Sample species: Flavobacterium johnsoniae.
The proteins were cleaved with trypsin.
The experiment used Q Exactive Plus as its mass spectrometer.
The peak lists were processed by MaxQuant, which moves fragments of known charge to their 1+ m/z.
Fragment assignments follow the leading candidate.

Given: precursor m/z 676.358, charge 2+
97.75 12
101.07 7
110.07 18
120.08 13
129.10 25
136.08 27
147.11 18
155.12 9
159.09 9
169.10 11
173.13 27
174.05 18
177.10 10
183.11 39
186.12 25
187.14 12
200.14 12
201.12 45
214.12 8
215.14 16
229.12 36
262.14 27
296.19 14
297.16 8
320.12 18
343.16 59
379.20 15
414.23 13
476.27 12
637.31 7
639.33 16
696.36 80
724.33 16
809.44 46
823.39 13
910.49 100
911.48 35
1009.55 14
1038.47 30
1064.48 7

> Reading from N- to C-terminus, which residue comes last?
That is lysine (K).

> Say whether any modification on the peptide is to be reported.
No, none to report.

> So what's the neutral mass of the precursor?
1350.701 Da, from (m/z − 1.00728) × 2.

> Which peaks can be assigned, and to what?
m/z 910.49: y8
m/z 696.36: y6
m/z 343.16: b3
m/z 809.44: y7
m/z 201.12: a2
m/z 229.12: b2
m/z 262.14: y2
m/z 136.08: imm Y
m/z 129.10: y1-H2O
m/z 186.12: int NV-CO
m/z 147.11: y1
m/z 215.14: int TL
m/z 639.33: y5
m/z 1009.55: y9
m/z 476.27: y4
m/z 187.14: int TL-CO
m/z 214.12: int NV

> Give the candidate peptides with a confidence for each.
{"LDNVTLGYTLDK": "firm, 99%"}

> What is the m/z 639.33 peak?
At m/z 639.33 the ion is y5, which denotes the last 5 residues (YTLDK), charge 1+.

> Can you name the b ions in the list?
b2 and b3.